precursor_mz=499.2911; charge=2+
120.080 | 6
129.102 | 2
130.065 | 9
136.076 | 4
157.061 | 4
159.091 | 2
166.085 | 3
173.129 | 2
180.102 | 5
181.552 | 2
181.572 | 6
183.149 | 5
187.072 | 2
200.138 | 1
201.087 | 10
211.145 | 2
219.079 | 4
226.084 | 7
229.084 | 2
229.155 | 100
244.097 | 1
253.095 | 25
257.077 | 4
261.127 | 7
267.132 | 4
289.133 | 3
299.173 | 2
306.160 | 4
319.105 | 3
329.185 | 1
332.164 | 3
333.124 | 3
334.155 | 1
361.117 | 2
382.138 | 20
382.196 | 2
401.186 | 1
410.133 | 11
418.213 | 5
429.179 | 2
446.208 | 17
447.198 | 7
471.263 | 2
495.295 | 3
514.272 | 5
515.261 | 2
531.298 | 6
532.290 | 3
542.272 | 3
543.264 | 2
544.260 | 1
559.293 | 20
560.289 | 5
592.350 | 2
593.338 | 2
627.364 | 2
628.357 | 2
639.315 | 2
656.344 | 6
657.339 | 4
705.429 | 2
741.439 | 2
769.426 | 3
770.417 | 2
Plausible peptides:
- IM[Oxidation]ANIPLPL	very strong, 99%
PTMs: oxidation on M2; Molecular formula: C46H80N10O12S; Calculated mass: 996.5678 Da; Share of listed intensity explained: 49%; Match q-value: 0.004; Taxon: Homo sapiens; Order taken from the database: I1-M2, P8-L9
Peak identities: y2-H2O at 211.15, internal-M[Oxidation]A at 219.08, y2 at 229.16, b2 at 261.13, internal-ANI at 299.17, b3 at 332.16, internal-M[Oxidation]AN at 333.12, a4 at 418.21, b4-NH3 at 429.18, b4 at 446.21, b5-CH4SO at 495.30, a5 at 531.30, b5 at 559.29, b6-CH4SO at 592.35, b6-NH3 at 639.32, b6 at 656.34, b7-CH4SO at 705.43, b7 at 769.43

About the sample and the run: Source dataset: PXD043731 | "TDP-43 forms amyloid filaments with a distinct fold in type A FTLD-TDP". Species sampled: Homo sapiens. The proteins underwent chymotrypsin digestion. Instrument: Orbitrap Eclipse; fragmentation: HCD.